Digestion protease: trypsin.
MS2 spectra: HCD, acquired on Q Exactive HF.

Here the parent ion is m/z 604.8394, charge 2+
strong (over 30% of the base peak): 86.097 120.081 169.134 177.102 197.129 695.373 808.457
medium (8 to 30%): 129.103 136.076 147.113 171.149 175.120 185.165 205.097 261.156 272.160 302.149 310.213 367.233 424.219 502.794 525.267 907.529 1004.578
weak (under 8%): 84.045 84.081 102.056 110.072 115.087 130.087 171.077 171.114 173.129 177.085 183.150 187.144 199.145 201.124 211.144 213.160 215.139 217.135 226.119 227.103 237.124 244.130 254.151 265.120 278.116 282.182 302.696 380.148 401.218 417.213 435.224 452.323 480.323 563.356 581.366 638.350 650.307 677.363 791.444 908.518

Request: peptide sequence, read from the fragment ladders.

Precursor at m/z 604.8394 and 2+, hence neutral mass 1207.664 Da.

y-ion series, C-terminus onward, starting at 19.018 (water plus a proton):
y1 147.113: +128.095 = K
y2 261.156: +114.043 = N
y3 424.219: +163.063 = Y
y4 525.267: +101.048 = T
y5 638.350: +113.083 = L/I
y6 695.373: +57.023 = G
y7 808.457: +113.084 = L/I
y8 907.529: +99.072 = V
y9 1004.578: +97.049 = P
Final y -> MH+: 204.09 = a gap that may be F + G (this step gives no order)

b series | from N-terminus | start H+ (1.007):
b2 205.097: +204.090 = a gap that may be F + G (this step gives no order)
b3 302.149: +97.052 = P
b4 401.218: +99.069 = V

Result: [204.090 Da]PVLGLTYNK, incomplete where a mass is shown. Any L could be I.

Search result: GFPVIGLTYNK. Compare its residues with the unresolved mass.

Gap 204.090 -> GF (204.090)
Its calculated mass is 1207.660 Da, and the precursor gives 1207.664.

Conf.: 99%
Fragment ions: 84.08 imm K-NH3 | 86.10 imm L/I | 120.08 imm F | 129.10 y1-H2O | 130.09 y1-NH3 | 136.08 imm Y | 147.11 y1 | 169.13 int. PV-CO | 171.11 int. IG | 177.10 a2 | 185.17 int. VI-CO | 187.14 int. LT-CO | 197.13 int. PV | 205.10 b2 | 213.16 int. VI | 215.14 int. LT | 237.12 int. TY-CO | 244.13 y2-NH3 | 254.15 int. GLT-H2O | 261.16 y2 | 265.12 int. TY | 272.16 int. GLT | 278.12 int. YN | 302.15 b3 | 310.21 int. PVI | 367.23 int. PVIG | 401.22 b4 | 424.22 y3 | 435.22 int. GLTY | 502.79 y9^2 | 525.27 y4 | 581.37 int. PVIGLT | 638.35 y5 | 677.36 y6-H2O | 695.37 y6 | 808.46 y7 | 907.53 y8 | 1004.58 y9